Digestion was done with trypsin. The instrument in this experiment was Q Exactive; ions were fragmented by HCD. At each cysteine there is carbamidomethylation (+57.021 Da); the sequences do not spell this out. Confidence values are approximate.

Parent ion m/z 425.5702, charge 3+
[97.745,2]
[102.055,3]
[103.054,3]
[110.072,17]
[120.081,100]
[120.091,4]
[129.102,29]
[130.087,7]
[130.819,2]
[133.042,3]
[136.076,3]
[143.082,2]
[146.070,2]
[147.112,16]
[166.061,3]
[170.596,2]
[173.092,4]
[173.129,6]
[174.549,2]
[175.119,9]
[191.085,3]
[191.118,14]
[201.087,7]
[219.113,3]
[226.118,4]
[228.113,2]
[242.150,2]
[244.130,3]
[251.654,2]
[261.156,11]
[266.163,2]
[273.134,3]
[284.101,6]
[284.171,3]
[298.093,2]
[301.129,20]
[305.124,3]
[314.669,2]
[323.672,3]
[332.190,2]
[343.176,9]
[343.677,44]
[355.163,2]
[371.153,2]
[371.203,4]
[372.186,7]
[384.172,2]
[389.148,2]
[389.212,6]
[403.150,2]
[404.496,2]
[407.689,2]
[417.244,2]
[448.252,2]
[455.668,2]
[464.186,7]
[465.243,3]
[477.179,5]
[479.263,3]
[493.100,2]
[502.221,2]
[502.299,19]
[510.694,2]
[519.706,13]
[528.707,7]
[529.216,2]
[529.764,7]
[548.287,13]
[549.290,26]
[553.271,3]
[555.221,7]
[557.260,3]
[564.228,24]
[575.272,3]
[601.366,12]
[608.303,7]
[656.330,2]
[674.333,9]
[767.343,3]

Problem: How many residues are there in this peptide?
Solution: Number of residues: 11.

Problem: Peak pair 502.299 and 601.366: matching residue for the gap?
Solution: The separation is 99.067, consistent with valine (V) at residue mass 99.068.

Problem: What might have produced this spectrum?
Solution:
* TKEESVVLQNK, probability 0.99

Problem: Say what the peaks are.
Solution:
mz,ion
129.102,y1-H2O
502.299,y4
147.112,y1
601.366,y5
261.156,y2
674.333,b6
130.087,y1-NH3
372.186,y3-NH3
389.212,y3
371.203,y3-H2O
244.130,y2-NH3
102.055,imm(E)
557.260,b5-H2O
575.272,b5
656.330,b6-H2O
251.654,y4^2+

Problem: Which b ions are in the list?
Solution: b5 and b6.

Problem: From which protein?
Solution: Laminin subunit beta-1 (PSYICH_LOCUS4601, A0A9P0CS25), residues 1680 to 1690.

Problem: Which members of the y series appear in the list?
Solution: y1, y2, y3, y4 and y5.